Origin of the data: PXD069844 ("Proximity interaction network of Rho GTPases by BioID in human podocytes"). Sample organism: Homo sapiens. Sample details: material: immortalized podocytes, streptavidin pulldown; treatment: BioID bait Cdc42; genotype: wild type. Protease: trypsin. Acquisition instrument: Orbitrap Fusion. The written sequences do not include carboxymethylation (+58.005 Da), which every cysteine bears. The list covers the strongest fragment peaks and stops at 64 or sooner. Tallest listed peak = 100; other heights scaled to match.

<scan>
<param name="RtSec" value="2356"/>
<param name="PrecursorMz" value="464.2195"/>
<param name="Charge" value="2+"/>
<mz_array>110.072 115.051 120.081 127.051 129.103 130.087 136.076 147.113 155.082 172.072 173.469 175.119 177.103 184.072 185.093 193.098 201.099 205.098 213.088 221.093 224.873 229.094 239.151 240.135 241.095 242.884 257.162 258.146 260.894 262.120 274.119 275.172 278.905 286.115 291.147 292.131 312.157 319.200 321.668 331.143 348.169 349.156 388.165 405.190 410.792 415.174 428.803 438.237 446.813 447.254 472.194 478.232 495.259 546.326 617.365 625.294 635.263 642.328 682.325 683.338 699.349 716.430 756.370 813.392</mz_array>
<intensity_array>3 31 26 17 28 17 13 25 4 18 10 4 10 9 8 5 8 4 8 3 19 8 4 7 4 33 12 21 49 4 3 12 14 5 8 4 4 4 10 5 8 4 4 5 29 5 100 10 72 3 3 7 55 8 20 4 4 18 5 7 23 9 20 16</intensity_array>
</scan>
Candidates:
- GGGGGFGYQK	99%
PTMs: none
Mass error: -0.2 ppm
Matched intensity: 44%
Bonds covered: 8 of 9
Protein: ATP-dependent RNA helicase DDX18 (DDX18, Q9NVP1)
Order not shown by the fragments: none
Assignments: 147.113: y1 +K; 275.172: y2 +Q; 438.237: y3 +Y; 495.259: y4 +G; 642.328: y5 +F; 321.668: y5²⁺; 699.349: y6 +G; 756.370: y7 +G; 813.392: y8 +G; 115.051: b2 +GG; 172.072: b3 +G; 229.094: b4 +G; 286.115: b5 +G; 129.103: y1-H2O; 130.087: y1-NH3; 257.162: y2-H2O; 258.146: y2-NH3; 478.232: y4-NH3; 682.325: y6-NH3; 415.174: b6-H2O; 472.194: b7-H2O; 635.263: b8-H2O; 201.099: a4; 262.120: internal GGF; 120.081: imm(F); 136.076: imm(Y)
Probably co-isolated: DPVAVQTAK, charge 2, m/z 464.76; its peaks: 213.088: b2; 312.157: b3; 319.200: y3; 546.326: y5; 617.365: y6; 716.430: y7